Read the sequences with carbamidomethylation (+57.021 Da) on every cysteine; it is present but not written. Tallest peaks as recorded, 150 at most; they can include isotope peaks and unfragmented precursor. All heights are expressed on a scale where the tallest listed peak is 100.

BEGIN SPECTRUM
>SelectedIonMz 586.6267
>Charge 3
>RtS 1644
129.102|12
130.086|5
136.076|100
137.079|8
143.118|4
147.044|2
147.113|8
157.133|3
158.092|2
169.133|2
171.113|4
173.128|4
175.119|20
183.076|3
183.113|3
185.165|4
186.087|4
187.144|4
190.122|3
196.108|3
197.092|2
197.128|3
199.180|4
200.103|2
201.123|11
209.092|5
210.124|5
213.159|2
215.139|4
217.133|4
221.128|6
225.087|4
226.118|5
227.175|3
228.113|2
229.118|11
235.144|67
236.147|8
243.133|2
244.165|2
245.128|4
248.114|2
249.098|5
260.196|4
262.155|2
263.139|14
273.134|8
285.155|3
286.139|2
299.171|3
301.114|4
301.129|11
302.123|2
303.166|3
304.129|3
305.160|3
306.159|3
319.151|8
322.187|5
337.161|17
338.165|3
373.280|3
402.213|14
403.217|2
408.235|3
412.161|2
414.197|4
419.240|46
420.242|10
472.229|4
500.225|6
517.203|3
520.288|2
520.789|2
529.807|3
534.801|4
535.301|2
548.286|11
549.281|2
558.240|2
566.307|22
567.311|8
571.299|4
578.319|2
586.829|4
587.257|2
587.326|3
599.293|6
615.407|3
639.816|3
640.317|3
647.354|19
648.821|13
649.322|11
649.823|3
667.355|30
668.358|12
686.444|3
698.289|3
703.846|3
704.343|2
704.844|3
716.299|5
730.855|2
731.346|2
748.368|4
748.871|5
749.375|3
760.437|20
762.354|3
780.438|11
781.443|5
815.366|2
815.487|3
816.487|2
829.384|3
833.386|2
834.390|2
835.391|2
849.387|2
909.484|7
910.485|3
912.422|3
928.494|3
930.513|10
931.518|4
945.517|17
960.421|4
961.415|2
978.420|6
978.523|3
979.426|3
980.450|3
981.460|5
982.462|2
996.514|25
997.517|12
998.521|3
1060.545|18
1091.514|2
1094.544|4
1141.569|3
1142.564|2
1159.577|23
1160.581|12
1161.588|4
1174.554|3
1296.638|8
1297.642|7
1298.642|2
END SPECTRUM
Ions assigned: none made
Ranking: no reliable match

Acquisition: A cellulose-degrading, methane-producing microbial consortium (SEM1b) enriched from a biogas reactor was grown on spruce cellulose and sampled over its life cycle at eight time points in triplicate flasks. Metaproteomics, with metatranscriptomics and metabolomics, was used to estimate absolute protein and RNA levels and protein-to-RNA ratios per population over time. Sample conditions: organism: SEM1b microbial consortium (Ruminiclostridium thermocellum, Coprothermobacter proteolyticus, Methanothermobacter thermautotrophicus and others); material: cells from culture; medium: spruce cellulose medium; time: 13 h. The digestion used trypsin. Acquisition: HCD on Q Exactive.